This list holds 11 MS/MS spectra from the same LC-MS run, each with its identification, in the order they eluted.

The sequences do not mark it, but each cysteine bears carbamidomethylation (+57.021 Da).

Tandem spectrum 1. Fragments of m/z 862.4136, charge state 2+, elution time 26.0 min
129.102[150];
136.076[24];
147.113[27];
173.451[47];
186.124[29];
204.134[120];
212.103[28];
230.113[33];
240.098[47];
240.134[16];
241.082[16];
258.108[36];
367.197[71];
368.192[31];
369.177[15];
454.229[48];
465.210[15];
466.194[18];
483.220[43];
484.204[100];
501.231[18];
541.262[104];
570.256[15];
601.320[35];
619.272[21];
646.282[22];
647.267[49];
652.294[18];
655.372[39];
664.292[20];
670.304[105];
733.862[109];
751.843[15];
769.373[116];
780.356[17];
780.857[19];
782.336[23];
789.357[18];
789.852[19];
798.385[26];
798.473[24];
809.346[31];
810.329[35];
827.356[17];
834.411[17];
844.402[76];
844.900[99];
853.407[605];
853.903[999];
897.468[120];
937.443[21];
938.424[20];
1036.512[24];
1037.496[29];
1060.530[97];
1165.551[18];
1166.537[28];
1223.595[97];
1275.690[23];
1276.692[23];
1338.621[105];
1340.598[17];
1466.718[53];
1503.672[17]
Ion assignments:
- y1, 147.11
- y2, 204.13
- y3, 367.20
- y4, 454.23
- y5, 541.26
- y6, 670.30
- y7, 769.37
- y8, 897.47
- y9, 1060.53
- y10, 1223.60
- y11, 1338.62
- y12, 1466.72
- y12²⁺, 733.86
- y13²⁺, 798.39
- b2, 258.11
- b4, 501.23
- b5, 664.29
- b6, 827.36
- b13²⁺, 789.36
- y1-H2O, 129.10
- y2-H2O, 186.12
- y6-H2O, 652.29
- b2-H2O, 240.10
- b2-NH3, 241.08
- b3-H2O, 368.19
- b3-NH3, 369.18
- b4-H2O, 483.22
- b4-NH3, 484.20
- b5-H2O, 646.28
- b5-NH3, 647.27
- b6-H2O, 809.35
- b6-NH3, 810.33
- b7-H2O, 937.44
- b7-NH3, 938.42
- b8-H2O, 1036.51
- b8-NH3, 1037.50
- b9-H2O, 1165.55
- b9-NH3, 1166.54
- b11-NH3, 1340.60
- b12-NH3, 1503.67
- b12-H2O²⁺, 751.84
- b13-H2O²⁺, 780.36
- a2, 230.11
- precursor-H2O²⁺, 853.41
- precursor-NH3²⁺, 853.90
- KDYY internal, 570.26
- Imm-Y, 136.08
- b13-H2O²⁺+i, 780.86
- b13²⁺+i, 789.85
Peptide: QEKDYYKVESSYGK, probability 0.99

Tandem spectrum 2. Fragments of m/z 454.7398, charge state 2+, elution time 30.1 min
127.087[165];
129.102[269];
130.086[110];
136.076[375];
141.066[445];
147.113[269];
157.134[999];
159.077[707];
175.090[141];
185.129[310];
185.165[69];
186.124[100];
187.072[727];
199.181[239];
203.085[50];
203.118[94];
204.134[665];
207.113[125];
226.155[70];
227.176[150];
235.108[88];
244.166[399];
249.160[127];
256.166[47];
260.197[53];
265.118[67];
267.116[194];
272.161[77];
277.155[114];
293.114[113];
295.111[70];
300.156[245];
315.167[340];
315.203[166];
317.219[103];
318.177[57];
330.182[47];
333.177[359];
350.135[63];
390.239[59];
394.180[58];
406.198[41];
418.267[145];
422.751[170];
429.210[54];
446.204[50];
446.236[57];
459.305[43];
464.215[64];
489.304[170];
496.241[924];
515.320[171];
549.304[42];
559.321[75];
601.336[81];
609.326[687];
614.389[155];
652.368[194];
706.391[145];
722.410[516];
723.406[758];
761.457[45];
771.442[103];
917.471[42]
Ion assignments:
- y1, 147.11
- y2, 204.13
- y3, 333.18
- y4, 496.24
- y5, 609.33
- y6, 722.41
- b2, 187.07
- b3, 300.16
- y1-H2O, 129.10
- y1-NH3, 130.09
- y2-H2O, 186.12
- y3-H2O, 315.17
- a2, 159.08
- a3, 272.16
- LL-CO internal, 199.18
- LL internal, 227.18
- LY-CO internal, 249.16
- YE-CO internal, 265.12
- LY internal, 277.16
- YE internal, 293.11
- YEG internal, 350.14
- LLY internal, 390.24
- LYE internal, 406.20
- Imm-Y, 136.08
Peptide: GELLYEGK, probability 0.99
Probably co-isolated: AIAYATGIK, 2+, precursor 454.27. Ions: b2 185.13, b3 256.17, y2 260.20, y3 317.22, y4 418.27, y5 489.30, y6 652.37, y7 723.41

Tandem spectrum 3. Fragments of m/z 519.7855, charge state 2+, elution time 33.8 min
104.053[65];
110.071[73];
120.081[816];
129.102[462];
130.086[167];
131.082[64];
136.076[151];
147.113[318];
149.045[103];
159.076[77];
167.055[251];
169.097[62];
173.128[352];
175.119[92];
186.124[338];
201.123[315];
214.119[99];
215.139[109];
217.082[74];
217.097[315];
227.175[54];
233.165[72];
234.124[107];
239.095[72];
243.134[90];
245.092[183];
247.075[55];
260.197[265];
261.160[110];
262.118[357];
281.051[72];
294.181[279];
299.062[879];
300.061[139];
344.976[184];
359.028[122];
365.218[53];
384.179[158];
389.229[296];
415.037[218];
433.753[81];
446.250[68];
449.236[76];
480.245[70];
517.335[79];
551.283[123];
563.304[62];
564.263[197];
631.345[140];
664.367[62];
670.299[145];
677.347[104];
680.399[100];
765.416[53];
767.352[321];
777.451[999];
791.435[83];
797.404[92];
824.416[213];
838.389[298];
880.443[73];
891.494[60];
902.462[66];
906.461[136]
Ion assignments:
- y1, 147.11
- y2, 260.20
- y4, 517.34
- y5, 680.40
- y6, 777.45
- y6²⁺, 389.23
- y7, 891.49
- y7²⁺, 446.25
- b2, 262.12
- y1-H2O, 129.10
- y1-NH3, 130.09
- b2-NH3, 245.09
- a2, 234.12
- PYKEL internal, 631.35
- Imm-F, 120.08
- Imm-Y, 136.08
Peptide: FNPYKELK, probability 0.99

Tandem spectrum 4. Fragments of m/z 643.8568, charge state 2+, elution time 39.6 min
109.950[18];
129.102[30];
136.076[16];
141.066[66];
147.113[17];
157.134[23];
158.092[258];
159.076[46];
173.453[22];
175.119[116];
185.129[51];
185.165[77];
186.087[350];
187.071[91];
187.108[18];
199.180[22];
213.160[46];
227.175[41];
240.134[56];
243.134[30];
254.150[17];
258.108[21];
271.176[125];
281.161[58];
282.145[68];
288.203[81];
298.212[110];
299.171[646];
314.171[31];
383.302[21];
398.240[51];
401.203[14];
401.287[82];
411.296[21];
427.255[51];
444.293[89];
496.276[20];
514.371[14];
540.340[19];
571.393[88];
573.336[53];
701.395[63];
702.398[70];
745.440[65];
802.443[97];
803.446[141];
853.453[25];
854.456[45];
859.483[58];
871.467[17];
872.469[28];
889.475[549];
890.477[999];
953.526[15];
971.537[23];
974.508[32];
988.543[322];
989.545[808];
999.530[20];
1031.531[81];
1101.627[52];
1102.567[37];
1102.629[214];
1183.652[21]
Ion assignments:
- y1, 175.12
- y2, 288.20
- y4, 444.29
- y5, 573.34
- y6, 701.40
- y7, 802.44
- y8, 889.48
- y9, 988.54
- y10, 1101.63
- b2, 186.09
- b3, 299.17
- b4, 398.24
- y8-H2O, 871.47
- b3-H2O, 281.16
- b3-NH3, 282.15
- a2, 158.09
- a3, 271.18
- AL-CO internal, 157.13
- EG-CO internal, 159.08
- AL internal, 185.13
- LV-CO internal, 185.17
- EG internal, 187.07
- VS internal, 187.11
- LV internal, 213.16
- QE internal, 258.11
Peptide: NALVSTQEGVLR, probability 0.99

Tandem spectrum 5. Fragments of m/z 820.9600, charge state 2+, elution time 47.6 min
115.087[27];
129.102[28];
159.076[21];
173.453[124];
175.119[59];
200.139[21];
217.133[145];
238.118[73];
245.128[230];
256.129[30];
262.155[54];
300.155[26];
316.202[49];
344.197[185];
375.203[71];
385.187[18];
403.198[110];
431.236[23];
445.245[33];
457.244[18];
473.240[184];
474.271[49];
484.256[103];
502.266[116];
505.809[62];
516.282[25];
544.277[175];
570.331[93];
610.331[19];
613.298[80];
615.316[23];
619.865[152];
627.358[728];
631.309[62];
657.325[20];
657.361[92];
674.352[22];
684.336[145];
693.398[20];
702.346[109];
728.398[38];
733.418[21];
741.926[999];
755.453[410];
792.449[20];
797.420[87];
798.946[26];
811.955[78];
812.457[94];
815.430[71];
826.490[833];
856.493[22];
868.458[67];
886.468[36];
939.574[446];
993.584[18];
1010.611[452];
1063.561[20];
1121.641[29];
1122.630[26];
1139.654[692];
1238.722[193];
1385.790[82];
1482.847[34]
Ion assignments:
- y1, 175.12
- y4, 431.24
- y6, 627.36
- y7, 755.45
- y8, 826.49
- y9, 939.57
- y10, 1010.61
- y10²⁺, 505.81
- y11, 1139.65
- y11²⁺, 570.33
- y12, 1238.72
- y12²⁺, 619.87
- y13, 1385.79
- y13²⁺, 693.40
- y14, 1482.85
- y14²⁺, 741.93
- y15²⁺, 792.45
- b2, 159.08
- b3, 256.13
- b4, 403.20
- b5, 502.27
- b6, 631.31
- b7, 702.35
- b8, 815.43
- b9, 886.47
- y6-NH3, 610.33
- y10-NH3, 993.58
- y11-H2O, 1121.64
- y11-NH3, 1122.63
- y14-NH3²⁺, 733.42
- b3-H2O, 238.12
- b4-H2O, 385.19
- b5-H2O, 484.26
- b6-H2O, 613.30
- b7-H2O, 684.34
- b8-H2O, 797.42
- b9-H2O, 868.46
- a4, 375.20
- a5, 474.27
- a7, 674.35
- precursor-H2O²⁺, 811.96
- AK internal, 200.14
- PF-CO internal, 217.13
- PF internal, 245.13
- VEA internal, 300.16
- PFV internal, 344.20
- TPFV internal, 445.25
- PFVE internal, 473.24
- PFVEA internal, 544.28
- PFVEAI internal, 657.36
- precursor-H2O²⁺+i, 812.46
Peptide: GTPFVEAIAKPVNAAR, probability 0.99

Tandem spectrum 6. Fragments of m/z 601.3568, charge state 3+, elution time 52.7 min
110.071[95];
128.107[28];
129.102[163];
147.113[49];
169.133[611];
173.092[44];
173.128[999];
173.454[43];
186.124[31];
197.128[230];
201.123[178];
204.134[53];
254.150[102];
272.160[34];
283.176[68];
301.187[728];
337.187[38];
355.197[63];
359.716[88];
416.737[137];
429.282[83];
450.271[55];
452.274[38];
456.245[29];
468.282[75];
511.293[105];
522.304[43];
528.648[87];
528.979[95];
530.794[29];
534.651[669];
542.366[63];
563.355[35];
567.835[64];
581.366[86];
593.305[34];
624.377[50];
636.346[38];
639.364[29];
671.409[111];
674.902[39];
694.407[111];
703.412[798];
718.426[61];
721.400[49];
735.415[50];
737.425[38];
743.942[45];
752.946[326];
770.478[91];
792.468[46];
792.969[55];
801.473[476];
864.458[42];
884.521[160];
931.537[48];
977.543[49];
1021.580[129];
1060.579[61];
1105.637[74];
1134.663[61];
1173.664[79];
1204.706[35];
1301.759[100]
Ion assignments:
- y1, 147.11
- y2, 204.13
- y3, 301.19
- y4, 429.28
- y5, 542.37
- y6, 671.41
- y7, 770.48
- y8, 884.52
- y9, 1021.58
- y9²⁺, 511.29
- y10, 1134.66
- y10²⁺, 567.84
- y11²⁺, 624.38
- y12²⁺, 674.90
- y13²⁺, 703.41
- y14²⁺, 752.95
- y15²⁺, 801.47
- y15³⁺, 534.65
- b2, 201.12
- y1-H2O, 129.10
- y2-H2O, 186.12
- y3-H2O, 283.18
- y13-H2O²⁺, 694.41
- y14-H2O²⁺, 743.94
- y15-H2O²⁺, 792.47
- a2, 173.13
- PV-CO internal, 169.13
- PV internal, 197.13
- PVG internal, 254.15
- GTI internal, 272.16
- PVGT internal, 355.20
- NVEL internal, 456.25
- ELKP internal, 468.28
- PVGTIL internal, 581.37
- Imm-H, 110.07
- y15-H2O²⁺+i, 792.97
Peptide: SIPVGTILHNVELKPGK, probability 0.99

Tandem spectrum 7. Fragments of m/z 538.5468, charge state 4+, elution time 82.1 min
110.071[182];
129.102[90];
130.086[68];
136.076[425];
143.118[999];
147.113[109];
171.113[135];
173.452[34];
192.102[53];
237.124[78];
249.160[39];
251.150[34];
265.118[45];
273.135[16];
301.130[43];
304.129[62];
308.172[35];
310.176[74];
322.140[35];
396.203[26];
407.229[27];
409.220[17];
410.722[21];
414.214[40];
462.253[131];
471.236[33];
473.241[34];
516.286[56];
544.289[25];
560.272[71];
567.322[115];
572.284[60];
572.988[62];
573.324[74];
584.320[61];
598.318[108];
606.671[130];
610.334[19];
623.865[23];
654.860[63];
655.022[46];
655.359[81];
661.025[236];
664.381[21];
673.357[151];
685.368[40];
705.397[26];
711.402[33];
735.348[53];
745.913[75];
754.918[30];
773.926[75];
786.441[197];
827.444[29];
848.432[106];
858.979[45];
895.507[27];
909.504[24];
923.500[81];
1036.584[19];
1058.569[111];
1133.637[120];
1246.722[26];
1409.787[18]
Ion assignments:
- y1, 147.11
- y2, 310.18
- y3, 473.24
- y3²⁺, 237.12
- y4, 560.27
- y5, 673.36
- y6, 786.44
- y7, 923.50
- y7²⁺, 462.25
- y8, 1036.58
- y9, 1133.64
- y9²⁺, 567.32
- y10, 1246.72
- y10²⁺, 623.87
- y11, 1409.79
- y11²⁺, 705.40
- y12²⁺, 773.93
- y12³⁺, 516.29
- y14²⁺, 858.98
- y14³⁺, 572.99
- y15²⁺, 909.50
- y15³⁺, 606.67
- y16³⁺, 661.03
- b2, 171.11
- y1-H2O, 129.10
- y1-NH3, 130.09
- a2, 143.12
- LH internal, 251.15
- YT internal, 265.12
- HY-CO internal, 273.14
- HY internal, 301.13
- YTG-H2O internal, 304.13
- GLH internal, 308.17
- YTG internal, 322.14
- TGLH internal, 409.22
- LHY internal, 414.21
- GLHY internal, 471.24
- Imm-H, 110.07
- Imm-Y, 136.08
- y14³⁺+i, 573.32
Peptide: GIYTGLHYIPLHLLSYYK, probability 0.99

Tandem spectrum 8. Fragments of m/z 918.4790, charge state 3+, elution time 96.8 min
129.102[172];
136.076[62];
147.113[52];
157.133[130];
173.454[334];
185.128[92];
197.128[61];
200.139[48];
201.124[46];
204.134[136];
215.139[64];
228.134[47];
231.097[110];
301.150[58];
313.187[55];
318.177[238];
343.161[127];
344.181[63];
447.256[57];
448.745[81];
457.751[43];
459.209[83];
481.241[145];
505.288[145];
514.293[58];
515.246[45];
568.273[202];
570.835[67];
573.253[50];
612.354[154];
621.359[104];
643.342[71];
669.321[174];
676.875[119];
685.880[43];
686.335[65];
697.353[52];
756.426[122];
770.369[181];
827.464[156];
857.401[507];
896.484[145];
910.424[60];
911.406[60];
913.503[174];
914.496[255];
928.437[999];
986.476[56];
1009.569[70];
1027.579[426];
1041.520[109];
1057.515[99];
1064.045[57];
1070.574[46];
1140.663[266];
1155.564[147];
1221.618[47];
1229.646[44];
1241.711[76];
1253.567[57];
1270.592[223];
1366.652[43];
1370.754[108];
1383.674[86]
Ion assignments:
- y1, 147.11
- y2, 204.13
- y3, 318.18
- y4, 481.24
- y5, 568.27
- y6, 669.32
- y7, 770.37
- y8, 857.40
- y9, 928.44
- y10, 1041.52
- y11, 1155.56
- y12, 1270.59
- y13, 1383.67
- b2, 200.14
- b6, 643.34
- b7, 756.43
- b8, 827.46
- b9, 914.50
- b9²⁺, 457.75
- b10, 1027.58
- b10²⁺, 514.29
- b11, 1140.66
- b11²⁺, 570.84
- b12, 1241.71
- b12²⁺, 621.36
- b13, 1370.75
- b13²⁺, 685.88
- b17²⁺, 913.50
- y1-H2O, 129.10
- y3-NH3, 301.15
- y9-H2O, 910.42
- y9-NH3, 911.41
- y12-NH3, 1253.57
- y13-NH3, 1366.65
- b9-H2O, 896.48
- b9-H2O²⁺, 448.75
- b10-H2O, 1009.57
- b10-H2O²⁺, 505.29
- b12-H2O²⁺, 612.35
- b13-H2O²⁺, 676.88
- AL-CO internal, 157.13
- AL internal, 185.13
- LT-H2O internal, 197.13
- SL internal, 201.12
- LT internal, 215.14
- NI internal, 228.13
- TE internal, 231.10
- ALQ internal, 313.19
- LDN internal, 343.16
- LTE internal, 344.18
- TELD internal, 459.21
- Imm-Y, 136.08
Peptide: KALQSDIASLLTELDNIASTTSYNGK, probability 0.99

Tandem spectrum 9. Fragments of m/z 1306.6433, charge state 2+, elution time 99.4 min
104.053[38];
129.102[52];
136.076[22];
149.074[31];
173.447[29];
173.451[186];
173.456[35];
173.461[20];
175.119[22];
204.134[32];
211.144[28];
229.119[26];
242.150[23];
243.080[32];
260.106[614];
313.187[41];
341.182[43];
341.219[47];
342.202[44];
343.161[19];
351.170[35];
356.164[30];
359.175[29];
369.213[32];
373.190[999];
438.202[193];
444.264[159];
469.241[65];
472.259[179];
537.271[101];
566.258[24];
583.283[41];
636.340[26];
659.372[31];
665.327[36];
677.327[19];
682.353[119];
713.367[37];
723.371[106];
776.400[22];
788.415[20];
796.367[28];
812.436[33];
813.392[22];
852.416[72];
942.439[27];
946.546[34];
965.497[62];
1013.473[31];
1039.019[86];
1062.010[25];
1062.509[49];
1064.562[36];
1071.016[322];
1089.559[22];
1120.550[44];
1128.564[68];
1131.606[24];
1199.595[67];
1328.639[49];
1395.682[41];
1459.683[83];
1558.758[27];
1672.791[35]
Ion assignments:
- y2, 204.13
- y3, 351.17
- y4, 438.20
- y5, 537.27
- y6, 636.34
- y7, 723.37
- y8, 852.42
- y9, 965.50
- y10, 1128.56
- y11, 1199.60
- y12, 1328.64
- y13, 1459.68
- y14, 1558.76
- y15, 1672.79
- y20²⁺, 1071.02
- y21²⁺, 1120.55
- b2, 260.11
- b3, 373.19
- b4, 472.26
- b7, 713.37
- b8, 812.44
- y1-H2O, 129.10
- y7-CH4SO, 659.37
- y8-CH4SO, 788.42
- y10-CH4SO, 1064.56
- y20-CH4SO²⁺, 1039.02
- y20-H2O²⁺, 1062.01
- y20-NH3²⁺, 1062.51
- b2-NH3, 243.08
- b3-NH3, 356.16
- b13-H2O, 1395.68
- a4, 444.26
- QL internal, 242.15
- VPSG internal, 341.18
- QLV internal, 341.22
- PSGVQ internal, 469.24
- PSGVQN internal, 583.28
- Imm-M, 104.05
- Imm-Y, 136.08
Peptide: MQLVPSGVQNVMEAYLESVVSM[Oxidation]GK, probability 0.99

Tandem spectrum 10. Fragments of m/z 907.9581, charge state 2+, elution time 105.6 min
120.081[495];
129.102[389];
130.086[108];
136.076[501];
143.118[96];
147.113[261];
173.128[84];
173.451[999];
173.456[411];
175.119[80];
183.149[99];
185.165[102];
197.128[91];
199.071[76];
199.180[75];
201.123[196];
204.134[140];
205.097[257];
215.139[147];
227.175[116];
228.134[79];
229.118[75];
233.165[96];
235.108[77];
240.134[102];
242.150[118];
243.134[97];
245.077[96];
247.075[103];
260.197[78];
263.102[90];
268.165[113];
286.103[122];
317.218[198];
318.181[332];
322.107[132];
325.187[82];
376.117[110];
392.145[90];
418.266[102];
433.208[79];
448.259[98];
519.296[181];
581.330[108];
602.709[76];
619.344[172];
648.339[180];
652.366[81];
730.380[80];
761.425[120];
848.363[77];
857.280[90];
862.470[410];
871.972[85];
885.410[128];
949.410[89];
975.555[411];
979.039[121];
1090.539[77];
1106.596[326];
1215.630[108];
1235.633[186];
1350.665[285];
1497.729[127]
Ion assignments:
- y1, 147.11
- y3, 317.22
- y4, 448.26
- y5, 519.30
- y6, 648.34
- y7, 761.43
- y8, 862.47
- y9, 975.56
- y10, 1106.60
- y11, 1235.63
- y12, 1350.67
- y13, 1497.73
- b2, 205.10
- b3, 318.18
- y1-H2O, 129.10
- y1-NH3, 130.09
- DEM internal, 376.12
- FDE internal, 392.15
- GLFD internal, 433.21
- Imm-F, 120.08
Peptide: FGLFDEMLTLEAMAVK, probability 0.99

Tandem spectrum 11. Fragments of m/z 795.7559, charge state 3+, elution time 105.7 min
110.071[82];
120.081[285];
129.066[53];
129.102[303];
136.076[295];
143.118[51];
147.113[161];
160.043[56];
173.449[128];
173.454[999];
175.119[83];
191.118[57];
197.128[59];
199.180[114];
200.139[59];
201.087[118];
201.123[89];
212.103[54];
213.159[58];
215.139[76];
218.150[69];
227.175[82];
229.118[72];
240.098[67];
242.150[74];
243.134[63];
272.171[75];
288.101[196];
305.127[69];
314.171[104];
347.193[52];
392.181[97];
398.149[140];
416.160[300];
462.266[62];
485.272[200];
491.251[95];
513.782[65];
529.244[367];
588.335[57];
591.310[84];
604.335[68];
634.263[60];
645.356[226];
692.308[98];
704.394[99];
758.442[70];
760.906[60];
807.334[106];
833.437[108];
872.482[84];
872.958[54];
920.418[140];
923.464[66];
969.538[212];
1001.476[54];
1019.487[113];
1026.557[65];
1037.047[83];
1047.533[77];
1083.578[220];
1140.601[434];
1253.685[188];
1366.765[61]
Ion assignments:
- y1, 175.12
- y4, 462.27
- y5, 591.31
- y6, 704.39
- y7, 833.44
- y9, 1047.53
- y17²⁺, 923.46
- b2, 201.09
- b3, 314.17
Peptide: EALLLADKVAQDADVEIESLSR, probability 0.90

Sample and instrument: Species listed for the study: Sulfurospirillum multivorans and Sulfurospirillum cavolei NBRC 109482. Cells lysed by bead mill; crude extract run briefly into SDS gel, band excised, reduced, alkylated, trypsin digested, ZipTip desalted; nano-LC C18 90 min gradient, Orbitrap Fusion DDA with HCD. Sample conditions: material: cells; extract: crude extract, short SDS gel cleanup. The enzyme used for digestion was trypsin. Data were collected with HCD fragmentation on Orbitrap Fusion.